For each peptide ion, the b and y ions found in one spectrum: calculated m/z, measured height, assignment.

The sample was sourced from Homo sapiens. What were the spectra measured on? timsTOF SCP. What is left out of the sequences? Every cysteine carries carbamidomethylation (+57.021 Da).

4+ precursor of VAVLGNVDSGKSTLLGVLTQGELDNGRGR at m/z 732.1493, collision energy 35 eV
productMz:270.181 ab:68 label:b3
productMz:383.265 ab:50 label:b4
productMz:394.212 ab:23 label:y7^2
productMz:445.263 ab:61 label:y4
productMz:487.244 ab:8 label:y9^2
productMz:551.273 ab:100 label:y10^2
productMz:554.330 ab:41 label:b6
productMz:559.306 ab:50 label:y5
productMz:564.306 ab:59 label:b12^2
productMz:601.797 ab:57 label:y11^2
productMz:614.830 ab:69 label:b13^2
productMz:658.339 ab:87 label:y12^2
productMz:671.372 ab:59 label:b14^2
productMz:674.333 ab:23 label:y6
productMz:727.914 ab:79 label:b15^2
productMz:736.384 ab:66 label:y14^2
productMz:768.425 ab:67 label:b8
productMz:787.417 ab:24 label:y7
productMz:849.468 ab:63 label:y16^2
productMz:862.501 ab:41 label:b18^2
productMz:899.992 ab:23 label:y17^2
productMz:916.460 ab:65 label:y8
productMz:943.508 ab:41 label:y18^2
productMz:1137.096 ab:17 label:y22^2

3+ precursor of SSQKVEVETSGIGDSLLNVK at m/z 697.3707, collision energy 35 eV
productMz:246.181 ab:38 label:y2
productMz:303.130 ab:55 label:b3
productMz:330.172 ab:14 label:b6^2
productMz:360.224 ab:33 label:y3
productMz:423.240 ab:26 label:y8^2
productMz:431.225 ab:43 label:b4
productMz:444.227 ab:33 label:b8^2
productMz:473.308 ab:53 label:y4
productMz:479.782 ab:45 label:y9^2
productMz:494.751 ab:17 label:b9^2
productMz:508.293 ab:21 label:y10^2
productMz:530.293 ab:73 label:b5
productMz:586.392 ab:72 label:y5
productMz:623.320 ab:28 label:b12^2
productMz:659.336 ab:26 label:b6
productMz:673.424 ab:8 label:y6
productMz:752.860 ab:57 label:b15^2
productMz:758.404 ab:59 label:b7
productMz:788.451 ab:40 label:y7
productMz:809.402 ab:27 label:b16^2
productMz:830.444 ab:33 label:y16^2
productMz:845.473 ab:100 label:y8
productMz:887.447 ab:33 label:b8
productMz:958.520 ab:33 label:y18^2
productMz:958.557 ab:44 label:y9
productMz:988.495 ab:18 label:b9
productMz:1015.578 ab:13 label:y10
productMz:1075.527 ab:19 label:b10
productMz:1102.610 ab:18 label:y11
productMz:1132.548 ab:28 label:b11

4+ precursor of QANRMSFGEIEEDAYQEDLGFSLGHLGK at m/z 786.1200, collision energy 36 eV
productMz:301.147 ab:49 label:b5^2
productMz:317.218 ab:41 label:y3
productMz:344.663 ab:26 label:b6^2
productMz:356.211 ab:29 label:y7^2
productMz:418.198 ab:19 label:b7^2
productMz:429.745 ab:32 label:y8^2
productMz:446.708 ab:19 label:b8^2
productMz:454.277 ab:45 label:y4
productMz:458.256 ab:35 label:y9^2
productMz:470.247 ab:25 label:b4
productMz:511.230 ab:75 label:b9^2
productMz:511.299 ab:48 label:y5
productMz:514.798 ab:19 label:y10^2
productMz:567.772 ab:42 label:b10^2
productMz:572.311 ab:19 label:y11^2
productMz:601.287 ab:38 label:b5
productMz:624.383 ab:32 label:y6
productMz:632.293 ab:53 label:b11^2
productMz:636.833 ab:43 label:y12^2
productMz:688.320 ab:48 label:b6
productMz:696.814 ab:35 label:b12^2
productMz:700.862 ab:53 label:y13^2
productMz:711.415 ab:100 label:y7
productMz:754.328 ab:50 label:b13^2
productMz:782.394 ab:58 label:y14^2
productMz:789.846 ab:39 label:b14^2
productMz:817.912 ab:16 label:y15^2
productMz:835.388 ab:25 label:b7
productMz:858.483 ab:54 label:y8
productMz:875.426 ab:22 label:y16^2
productMz:892.409 ab:20 label:b8
productMz:915.505 ab:42 label:y9
productMz:939.947 ab:60 label:y17^2
productMz:999.929 ab:37 label:b17^2
productMz:1004.468 ab:38 label:y18^2
productMz:1021.452 ab:62 label:b9
productMz:1028.589 ab:45 label:y10
productMz:1057.442 ab:22 label:b18^2
productMz:1061.010 ab:5 label:y19^2
productMz:1134.536 ab:14 label:b10
productMz:1142.495 ab:39 label:b20^2
productMz:1143.616 ab:18 label:y11
productMz:1154.042 ab:13 label:y21^2
productMz:1263.579 ab:14 label:b11
productMz:1272.658 ab:17 label:y12
productMz:1507.648 ab:9 label:b13

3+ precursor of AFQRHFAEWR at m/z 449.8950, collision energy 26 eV
productMz:219.113 ab:43 label:b2
productMz:320.669 ab:39 label:b5^2
productMz:347.171 ab:19 label:b3
productMz:354.677 ab:35 label:y5^2
productMz:361.198 ab:73 label:y2
productMz:394.204 ab:35 label:b6^2
productMz:423.206 ab:27 label:y6^2
productMz:490.241 ab:72 label:y3
productMz:494.243 ab:23 label:b8^2
productMz:501.257 ab:40 label:y7^2
productMz:503.272 ab:59 label:b4
productMz:561.278 ab:97 label:y4
productMz:565.286 ab:100 label:y8^2
productMz:587.283 ab:21 label:b9^2
productMz:638.820 ab:32 label:y9^2
productMz:640.331 ab:33 label:b5
productMz:708.346 ab:38 label:y5
productMz:787.400 ab:12 label:b6
productMz:845.405 ab:13 label:y6

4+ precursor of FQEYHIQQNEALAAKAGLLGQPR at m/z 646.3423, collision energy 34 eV
productMz:276.134 ab:25 label:b2
productMz:405.177 ab:30 label:b3
productMz:457.252 ab:49 label:y4
productMz:470.290 ab:39 label:y9^2
productMz:537.754 ab:49 label:b8^2
productMz:541.327 ab:45 label:y11^2
productMz:570.336 ab:39 label:y5
productMz:594.775 ab:48 label:b9^2
productMz:597.870 ab:52 label:y12^2
productMz:633.388 ab:68 label:y13^2
productMz:683.420 ab:17 label:y6
productMz:694.815 ab:32 label:b11^2
productMz:697.909 ab:65 label:y14^2
productMz:705.299 ab:29 label:b5
productMz:740.441 ab:100 label:y7
productMz:751.357 ab:29 label:b12^2
productMz:754.931 ab:54 label:y15^2
productMz:811.478 ab:41 label:y8
productMz:818.383 ab:22 label:b6
productMz:818.960 ab:10 label:y16^2
productMz:939.531 ab:15 label:y18^2
productMz:939.573 ab:28 label:y9
productMz:946.442 ab:26 label:b7
productMz:1010.611 ab:12 label:y10
productMz:1074.500 ab:22 label:b8
productMz:1194.732 ab:16 label:y12

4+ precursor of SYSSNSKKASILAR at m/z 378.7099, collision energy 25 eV
productMz:251.103 ab:99 label:b2
productMz:359.240 ab:55 label:y3
productMz:472.324 ab:49 label:y4
productMz:544.333 ab:100 label:y10^2
productMz:559.356 ab:67 label:y5
productMz:587.849 ab:61 label:y11^2
productMz:630.393 ab:28 label:y6
productMz:758.488 ab:70 label:y7
productMz:886.583 ab:29 label:y8